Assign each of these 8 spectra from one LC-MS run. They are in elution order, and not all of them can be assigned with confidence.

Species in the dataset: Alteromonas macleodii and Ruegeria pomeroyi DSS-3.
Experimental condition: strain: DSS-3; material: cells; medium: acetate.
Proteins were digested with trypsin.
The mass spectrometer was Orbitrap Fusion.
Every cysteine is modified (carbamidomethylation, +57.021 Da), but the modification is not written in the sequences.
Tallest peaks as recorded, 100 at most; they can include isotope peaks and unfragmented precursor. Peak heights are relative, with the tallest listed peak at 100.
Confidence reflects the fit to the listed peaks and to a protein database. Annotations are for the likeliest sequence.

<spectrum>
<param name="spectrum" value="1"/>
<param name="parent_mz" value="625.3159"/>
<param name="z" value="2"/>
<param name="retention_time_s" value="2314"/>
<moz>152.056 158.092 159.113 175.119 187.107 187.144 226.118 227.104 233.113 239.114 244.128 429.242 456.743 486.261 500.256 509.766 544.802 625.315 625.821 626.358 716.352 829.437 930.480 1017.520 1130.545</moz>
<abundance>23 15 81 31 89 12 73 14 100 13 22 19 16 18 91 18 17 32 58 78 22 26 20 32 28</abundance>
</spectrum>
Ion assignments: none
Sequences that fit: unknown
Neutral mass: 1248.617 Da

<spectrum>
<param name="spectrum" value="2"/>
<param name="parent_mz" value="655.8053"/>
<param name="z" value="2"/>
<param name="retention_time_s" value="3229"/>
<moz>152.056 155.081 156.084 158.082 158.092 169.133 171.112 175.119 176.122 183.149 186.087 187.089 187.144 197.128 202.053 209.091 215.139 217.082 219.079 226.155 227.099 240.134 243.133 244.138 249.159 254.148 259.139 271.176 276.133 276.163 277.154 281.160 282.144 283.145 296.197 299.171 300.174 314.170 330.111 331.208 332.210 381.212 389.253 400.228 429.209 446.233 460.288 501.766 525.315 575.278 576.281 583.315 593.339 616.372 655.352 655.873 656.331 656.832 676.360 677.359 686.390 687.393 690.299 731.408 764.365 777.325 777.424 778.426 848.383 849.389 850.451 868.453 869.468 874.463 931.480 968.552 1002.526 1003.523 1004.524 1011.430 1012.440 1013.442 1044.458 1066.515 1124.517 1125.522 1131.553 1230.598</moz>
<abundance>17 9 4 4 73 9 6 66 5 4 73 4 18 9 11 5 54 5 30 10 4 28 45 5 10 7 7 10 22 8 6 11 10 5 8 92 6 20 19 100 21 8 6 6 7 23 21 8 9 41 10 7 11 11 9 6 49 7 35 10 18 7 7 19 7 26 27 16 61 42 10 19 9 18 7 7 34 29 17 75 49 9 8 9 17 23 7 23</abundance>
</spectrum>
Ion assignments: y1 +R at 175.119, y3 +GV at 331.208, y4 +D at 446.233, y5 +E at 575.278, y6 +D at 690.299, y7 +S at 777.325, y8 +A at 848.383, y9 +Y at 1011.430, y10 +L at 1124.517, b2 +NA at 186.087, b3 +L at 299.171, y4-NH3 at 429.209, b3-H2O at 281.160, b3-NH3 at 282.144, a2 at 158.092, a3 at 271.176, internal LY-CO at 249.159, internal LY at 277.154, y1 isotope at 176.122, b2 isotope at 187.089, b3 isotope at 300.174, y3 isotope at 332.210, y5 isotope at 576.281, y8 isotope at 849.389, y9 isotope at 1012.440, y9 2nd isotope at 1013.442, y10 isotope at 1125.522
Sequences that fit:
* NALYASDEDGVR picked at isotope +1, good
Explained intensity: 50%; Neutral mass: 1309.596 Da (M+1 peak)
Probable second peptide in the scan: IEAM[Oxidation]ATSEALTR, charge 2, m/z 654.83; its peaks: b2 at 243.133, b3 at 314.170, y3 at 389.253, y4 at 460.288, y6 at 676.360, y10 at 1066.515

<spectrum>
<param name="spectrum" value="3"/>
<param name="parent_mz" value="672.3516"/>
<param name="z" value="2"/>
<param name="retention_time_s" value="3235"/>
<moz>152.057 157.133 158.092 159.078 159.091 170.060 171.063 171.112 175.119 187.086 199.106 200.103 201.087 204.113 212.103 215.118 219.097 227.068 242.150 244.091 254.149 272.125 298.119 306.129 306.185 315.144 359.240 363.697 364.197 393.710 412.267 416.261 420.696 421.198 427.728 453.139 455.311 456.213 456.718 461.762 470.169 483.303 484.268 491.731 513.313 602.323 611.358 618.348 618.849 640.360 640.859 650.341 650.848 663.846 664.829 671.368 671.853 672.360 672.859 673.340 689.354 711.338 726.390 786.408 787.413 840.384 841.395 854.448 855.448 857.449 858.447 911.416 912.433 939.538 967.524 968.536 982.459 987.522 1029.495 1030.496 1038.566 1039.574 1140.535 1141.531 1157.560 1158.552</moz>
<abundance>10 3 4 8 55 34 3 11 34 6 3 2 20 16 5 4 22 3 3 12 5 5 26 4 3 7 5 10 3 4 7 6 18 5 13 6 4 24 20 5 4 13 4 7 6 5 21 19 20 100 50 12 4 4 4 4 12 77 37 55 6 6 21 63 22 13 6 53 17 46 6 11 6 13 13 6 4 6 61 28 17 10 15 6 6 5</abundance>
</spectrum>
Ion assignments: none
Sequences that fit: unidentified
Neutral mass: 1342.689 Da
A peptide near this m/z would explain some peaks: WQGDAPSGEAAVR, charge 2, m/z 672.32; its peaks: y1 at 175.119, b2 at 315.144, y4 at 416.261, y6 at 602.323, y7 at 689.354, y8 at 786.408, y9 at 857.449, y11 at 1029.495, y12 at 1157.560

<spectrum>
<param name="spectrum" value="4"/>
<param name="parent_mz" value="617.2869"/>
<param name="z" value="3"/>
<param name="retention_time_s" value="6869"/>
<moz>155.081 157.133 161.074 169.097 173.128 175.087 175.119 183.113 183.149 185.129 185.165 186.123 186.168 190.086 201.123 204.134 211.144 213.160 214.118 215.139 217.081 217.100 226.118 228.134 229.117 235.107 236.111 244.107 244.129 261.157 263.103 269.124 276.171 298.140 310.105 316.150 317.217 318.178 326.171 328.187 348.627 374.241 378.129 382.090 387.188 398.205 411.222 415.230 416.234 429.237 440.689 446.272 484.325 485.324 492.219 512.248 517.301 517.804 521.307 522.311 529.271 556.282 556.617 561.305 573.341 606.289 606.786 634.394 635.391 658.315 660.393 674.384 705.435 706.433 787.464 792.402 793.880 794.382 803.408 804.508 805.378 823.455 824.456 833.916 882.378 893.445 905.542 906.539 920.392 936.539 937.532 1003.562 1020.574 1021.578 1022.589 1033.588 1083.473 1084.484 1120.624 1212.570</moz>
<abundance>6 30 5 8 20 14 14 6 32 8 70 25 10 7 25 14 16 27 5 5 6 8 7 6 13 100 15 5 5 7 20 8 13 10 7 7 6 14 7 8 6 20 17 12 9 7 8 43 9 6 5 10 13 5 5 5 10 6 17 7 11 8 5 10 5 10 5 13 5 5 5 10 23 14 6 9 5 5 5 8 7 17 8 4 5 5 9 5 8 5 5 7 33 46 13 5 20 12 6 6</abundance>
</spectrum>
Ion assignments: none
Sequences that fit: no confident match
Neutral mass: 1848.839 Da
A peptide near this m/z would explain some peaks: LVDTVALFGLGK, charge 2, m/z 616.87; its peaks: y2 at 204.134, b2 at 213.160, y3 at 317.217, b3 at 328.187, y4 at 374.241, b4 at 429.237, y5 at 521.307, y6 at 634.394, y7 at 705.435, y9 at 905.542, y10 at 1020.574

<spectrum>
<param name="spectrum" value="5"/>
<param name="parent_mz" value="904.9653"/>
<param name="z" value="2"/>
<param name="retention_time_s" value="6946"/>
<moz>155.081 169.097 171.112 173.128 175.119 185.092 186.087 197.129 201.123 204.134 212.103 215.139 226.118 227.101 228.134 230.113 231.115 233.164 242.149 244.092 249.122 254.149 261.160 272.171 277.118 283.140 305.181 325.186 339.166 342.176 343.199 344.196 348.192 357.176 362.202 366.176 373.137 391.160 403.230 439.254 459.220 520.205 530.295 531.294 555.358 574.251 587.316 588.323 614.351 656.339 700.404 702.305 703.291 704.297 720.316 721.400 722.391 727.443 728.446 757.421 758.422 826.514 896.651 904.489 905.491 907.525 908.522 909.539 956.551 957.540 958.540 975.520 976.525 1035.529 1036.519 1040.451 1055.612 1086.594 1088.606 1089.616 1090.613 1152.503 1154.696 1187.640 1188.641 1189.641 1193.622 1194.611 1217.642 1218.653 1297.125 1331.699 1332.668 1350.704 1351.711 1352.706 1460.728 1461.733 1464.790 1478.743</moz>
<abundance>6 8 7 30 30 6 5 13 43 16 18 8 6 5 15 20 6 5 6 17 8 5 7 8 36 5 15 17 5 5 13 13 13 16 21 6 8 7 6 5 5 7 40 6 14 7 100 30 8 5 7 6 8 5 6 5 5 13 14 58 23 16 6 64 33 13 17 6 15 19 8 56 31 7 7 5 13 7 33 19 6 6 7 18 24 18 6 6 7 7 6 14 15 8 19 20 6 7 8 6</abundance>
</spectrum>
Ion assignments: none
Sequences that fit: no reliable match
Neutral mass: 1807.916 Da

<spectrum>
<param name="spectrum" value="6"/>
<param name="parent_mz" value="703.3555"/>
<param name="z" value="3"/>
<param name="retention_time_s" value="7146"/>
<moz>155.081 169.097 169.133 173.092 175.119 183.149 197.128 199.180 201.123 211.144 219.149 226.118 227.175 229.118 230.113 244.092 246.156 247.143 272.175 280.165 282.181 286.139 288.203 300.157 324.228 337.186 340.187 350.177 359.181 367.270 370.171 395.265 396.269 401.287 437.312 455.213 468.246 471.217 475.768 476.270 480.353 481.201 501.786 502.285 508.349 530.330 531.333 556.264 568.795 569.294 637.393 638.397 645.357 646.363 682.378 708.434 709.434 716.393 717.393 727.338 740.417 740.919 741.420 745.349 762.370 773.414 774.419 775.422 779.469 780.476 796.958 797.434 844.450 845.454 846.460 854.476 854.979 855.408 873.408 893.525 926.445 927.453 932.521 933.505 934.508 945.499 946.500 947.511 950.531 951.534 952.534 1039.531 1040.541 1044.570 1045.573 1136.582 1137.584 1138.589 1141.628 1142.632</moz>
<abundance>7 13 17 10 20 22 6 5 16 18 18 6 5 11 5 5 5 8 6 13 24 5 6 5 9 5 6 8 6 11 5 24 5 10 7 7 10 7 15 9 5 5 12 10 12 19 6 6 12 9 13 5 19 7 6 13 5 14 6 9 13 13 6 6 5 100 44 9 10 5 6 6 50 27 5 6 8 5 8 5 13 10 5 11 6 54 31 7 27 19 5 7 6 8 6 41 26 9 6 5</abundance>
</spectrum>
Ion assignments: none
Sequences that fit: no confident match
Neutral mass: 2107.045 Da

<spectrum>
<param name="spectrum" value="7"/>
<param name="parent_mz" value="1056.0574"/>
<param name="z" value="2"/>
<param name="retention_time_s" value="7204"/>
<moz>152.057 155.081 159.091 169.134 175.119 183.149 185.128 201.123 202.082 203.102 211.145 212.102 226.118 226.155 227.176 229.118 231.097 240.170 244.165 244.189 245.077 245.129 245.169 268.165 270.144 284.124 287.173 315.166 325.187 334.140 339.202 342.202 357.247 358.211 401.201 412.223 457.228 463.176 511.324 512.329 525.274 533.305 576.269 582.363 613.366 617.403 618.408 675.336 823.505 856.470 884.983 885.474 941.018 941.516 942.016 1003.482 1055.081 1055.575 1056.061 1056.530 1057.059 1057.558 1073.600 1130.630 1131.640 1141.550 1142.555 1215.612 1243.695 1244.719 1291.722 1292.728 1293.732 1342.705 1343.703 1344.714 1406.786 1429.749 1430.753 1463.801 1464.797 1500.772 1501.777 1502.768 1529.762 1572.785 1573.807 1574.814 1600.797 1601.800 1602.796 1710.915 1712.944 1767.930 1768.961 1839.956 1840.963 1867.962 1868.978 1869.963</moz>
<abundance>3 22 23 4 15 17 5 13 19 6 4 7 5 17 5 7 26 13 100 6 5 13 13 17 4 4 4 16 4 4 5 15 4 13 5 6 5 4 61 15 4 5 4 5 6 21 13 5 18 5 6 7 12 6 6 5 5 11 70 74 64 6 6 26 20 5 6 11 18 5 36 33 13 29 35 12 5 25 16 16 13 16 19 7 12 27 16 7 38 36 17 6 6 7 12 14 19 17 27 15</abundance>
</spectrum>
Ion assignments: none
Sequences that fit: none found
Neutral mass: 2110.100 Da

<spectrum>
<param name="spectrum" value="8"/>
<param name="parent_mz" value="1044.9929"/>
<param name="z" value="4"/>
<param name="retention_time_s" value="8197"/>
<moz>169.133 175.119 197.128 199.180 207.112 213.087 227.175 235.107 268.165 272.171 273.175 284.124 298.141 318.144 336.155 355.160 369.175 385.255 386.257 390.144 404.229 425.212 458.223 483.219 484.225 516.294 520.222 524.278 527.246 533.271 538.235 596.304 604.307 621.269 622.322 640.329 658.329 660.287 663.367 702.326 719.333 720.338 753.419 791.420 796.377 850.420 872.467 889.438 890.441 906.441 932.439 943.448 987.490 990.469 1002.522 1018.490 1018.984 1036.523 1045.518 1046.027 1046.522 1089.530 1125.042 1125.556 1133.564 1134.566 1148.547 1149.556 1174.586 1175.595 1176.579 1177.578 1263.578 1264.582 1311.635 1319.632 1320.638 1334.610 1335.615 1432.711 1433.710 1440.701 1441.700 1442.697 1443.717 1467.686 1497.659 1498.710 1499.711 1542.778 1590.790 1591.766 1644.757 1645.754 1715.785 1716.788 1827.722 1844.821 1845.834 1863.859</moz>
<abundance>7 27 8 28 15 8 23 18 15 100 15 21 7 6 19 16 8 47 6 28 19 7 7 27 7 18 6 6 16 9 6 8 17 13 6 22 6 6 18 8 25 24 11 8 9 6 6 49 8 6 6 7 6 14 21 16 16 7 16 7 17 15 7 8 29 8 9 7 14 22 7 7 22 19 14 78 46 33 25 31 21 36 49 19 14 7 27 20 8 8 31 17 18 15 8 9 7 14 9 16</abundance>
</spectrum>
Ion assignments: none
Sequences that fit: no reliable match
Neutral mass: 4175.942 Da
A peptide near this m/z would explain some peaks: ILGSEGTLGEMLGLDAEWAK, charge 2, m/z 1045.52; its peaks: b2 at 227.175, y3 at 404.229, y4 at 533.271, y5 at 604.307, y6 at 719.333, y8 at 889.438, y9 at 1002.522, y10 at 1133.564, y12 at 1319.632, y13 at 1432.711, y15 at 1590.790